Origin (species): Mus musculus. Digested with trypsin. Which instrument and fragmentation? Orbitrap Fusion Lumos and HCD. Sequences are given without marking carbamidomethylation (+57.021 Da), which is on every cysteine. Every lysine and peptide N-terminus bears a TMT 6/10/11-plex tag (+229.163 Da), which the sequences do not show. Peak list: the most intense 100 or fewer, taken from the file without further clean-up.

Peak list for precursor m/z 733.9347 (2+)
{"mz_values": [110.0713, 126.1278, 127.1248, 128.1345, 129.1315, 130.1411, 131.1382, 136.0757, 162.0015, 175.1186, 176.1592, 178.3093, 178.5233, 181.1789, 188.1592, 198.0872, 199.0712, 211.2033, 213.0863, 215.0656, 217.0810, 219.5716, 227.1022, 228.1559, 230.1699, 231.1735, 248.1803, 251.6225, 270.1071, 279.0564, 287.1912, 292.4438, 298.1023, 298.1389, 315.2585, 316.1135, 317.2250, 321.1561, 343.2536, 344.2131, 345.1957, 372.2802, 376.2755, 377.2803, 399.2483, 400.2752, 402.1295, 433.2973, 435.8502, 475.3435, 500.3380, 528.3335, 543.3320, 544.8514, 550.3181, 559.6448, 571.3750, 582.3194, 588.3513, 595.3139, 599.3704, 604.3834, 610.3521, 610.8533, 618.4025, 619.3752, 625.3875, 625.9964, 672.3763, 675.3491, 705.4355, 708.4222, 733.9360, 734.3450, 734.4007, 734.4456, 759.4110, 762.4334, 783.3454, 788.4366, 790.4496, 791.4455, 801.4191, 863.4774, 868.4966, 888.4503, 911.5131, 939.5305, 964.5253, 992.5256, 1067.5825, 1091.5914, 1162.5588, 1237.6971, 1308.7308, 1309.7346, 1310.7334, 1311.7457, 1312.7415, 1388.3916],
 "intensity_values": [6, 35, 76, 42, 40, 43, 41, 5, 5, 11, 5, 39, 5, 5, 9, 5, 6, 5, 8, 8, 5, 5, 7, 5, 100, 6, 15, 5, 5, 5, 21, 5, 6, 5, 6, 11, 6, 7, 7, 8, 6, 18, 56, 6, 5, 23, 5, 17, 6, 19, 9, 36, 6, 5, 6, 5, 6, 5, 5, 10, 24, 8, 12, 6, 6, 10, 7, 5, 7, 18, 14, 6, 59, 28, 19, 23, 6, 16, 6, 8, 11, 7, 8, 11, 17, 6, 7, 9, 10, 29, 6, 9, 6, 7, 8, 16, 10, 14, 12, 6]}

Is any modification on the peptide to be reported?
No reportable modification.

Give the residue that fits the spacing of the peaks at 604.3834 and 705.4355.
For a gap of 101.0521, the match is threonine (T), with residue mass 101.0477.

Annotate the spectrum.
m/z 376.2755: y1 +K
m/z 475.3435: y2 +V
m/z 604.3834: y3 +E
m/z 705.4355: y4 +T
m/z 868.4966: y5 +Y
m/z 939.5305: y6 +A
m/z 1067.5825: y7 +Q
m/z 287.1912: b1 +G
m/z 400.2752: b2 +L
m/z 528.3335: b3 +Q
m/z 599.3704: b4 +A
m/z 762.4334: b5 +Y
m/z 863.4774: b6 +T
m/z 992.5256: b7 +E
m/z 1091.5914: b8 +V
m/z 344.2131: y4-H2O++
m/z 372.2802: a2
m/z 500.3380: a3
m/z 571.3750: a4
m/z 964.5253: a7
m/z 733.9360: p++
m/z 136.0757: immonium Y
m/z 230.1699: intact tag
m/z 126.1278: tag reporter
m/z 127.1248: tag reporter
m/z 128.1345: tag reporter
m/z 129.1315: tag reporter
m/z 130.1411: tag reporter
m/z 131.1382: tag reporter
m/z 231.1735: intact tag iso1
m/z 377.2803: y1 iso1

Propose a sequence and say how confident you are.
GLQAYTEVK
Estimated confidence: 0.99
Alternative assignments: none close

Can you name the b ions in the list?
b1, b2, b3, b4, b5, b6, b7 and b8.

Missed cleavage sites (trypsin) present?
No.

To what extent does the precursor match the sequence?
Error +0.2 ppm vs. calculated m/z 733.9346.

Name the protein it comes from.
Aldehyde dehydrogenase, mitochondrial (Aldh2, P47738), residues 500 to 508.